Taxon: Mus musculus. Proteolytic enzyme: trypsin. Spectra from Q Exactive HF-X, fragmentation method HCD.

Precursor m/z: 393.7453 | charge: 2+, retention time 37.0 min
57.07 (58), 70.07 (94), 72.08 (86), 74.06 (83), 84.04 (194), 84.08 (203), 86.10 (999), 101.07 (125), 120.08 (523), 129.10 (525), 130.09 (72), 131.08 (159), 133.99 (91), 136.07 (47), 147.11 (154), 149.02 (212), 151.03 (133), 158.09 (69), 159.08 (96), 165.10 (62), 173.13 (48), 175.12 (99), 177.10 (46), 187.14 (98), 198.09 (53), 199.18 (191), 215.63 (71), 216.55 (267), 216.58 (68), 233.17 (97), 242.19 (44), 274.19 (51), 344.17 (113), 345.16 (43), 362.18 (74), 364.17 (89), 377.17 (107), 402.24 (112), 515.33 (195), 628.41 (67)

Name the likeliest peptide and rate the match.
SAILQVR (prob. 98%)

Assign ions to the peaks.
72.08 imm(V), 84.04 imm(Q-NH3), 86.10 imm(L/I), 101.07 imm(Q), 131.08 a2, 158.09 y1-NH3, 159.08 b2, 175.12 y1, 274.19 y2, 402.24 y3, 515.33 y4, 628.41 y5